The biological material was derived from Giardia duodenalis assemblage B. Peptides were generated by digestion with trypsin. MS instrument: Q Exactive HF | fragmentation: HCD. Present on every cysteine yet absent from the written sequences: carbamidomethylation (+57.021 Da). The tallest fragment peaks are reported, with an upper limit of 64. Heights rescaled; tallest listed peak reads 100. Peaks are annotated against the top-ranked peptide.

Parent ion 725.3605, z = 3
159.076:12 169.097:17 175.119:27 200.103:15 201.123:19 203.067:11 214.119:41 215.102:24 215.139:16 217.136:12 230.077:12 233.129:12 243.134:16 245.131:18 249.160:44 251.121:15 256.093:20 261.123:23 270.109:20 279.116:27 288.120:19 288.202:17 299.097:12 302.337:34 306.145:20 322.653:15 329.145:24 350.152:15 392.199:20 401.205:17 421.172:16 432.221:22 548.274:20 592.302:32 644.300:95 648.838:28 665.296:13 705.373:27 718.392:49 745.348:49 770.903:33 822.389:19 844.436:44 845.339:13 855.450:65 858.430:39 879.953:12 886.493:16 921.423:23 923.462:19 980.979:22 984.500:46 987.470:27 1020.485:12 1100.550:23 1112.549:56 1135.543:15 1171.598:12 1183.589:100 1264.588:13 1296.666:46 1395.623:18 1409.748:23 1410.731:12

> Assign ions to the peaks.
288.202 y2, 718.392 y6, 855.450 y7, 984.500 y8, 1112.549 y9, 1183.589 y10, 592.302 y10(2+), 1296.666 y11, 648.838 y11(2+), 1409.748 y12, 705.373 y12(2+), 770.903 y13(2+), 844.436 y14(2+), 879.953 y15(2+), 923.462 y16(2+), 980.979 y17(2+), 214.119 b3, 329.145 b4, 548.274 y9-NH3(2+), 159.076 SA internal, 200.103 AQ internal, 203.067 DS internal, 215.102 VD internal, 217.136 ML-CO internal, 245.131 ML internal, 251.121 FM-CO internal, 279.116 FM internal, 306.145 SAF internal, 350.152 AFM internal, 392.199 FML internal, 421.172 DSAF internal

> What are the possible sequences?
GGVDSAFMLLAQEHGLMERL
Assignment confidence: 99%

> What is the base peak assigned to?
The peak at m/z 1183.589 belongs to y10, i.e. the last 10 residues (AQEHGLMERL), charge 1+.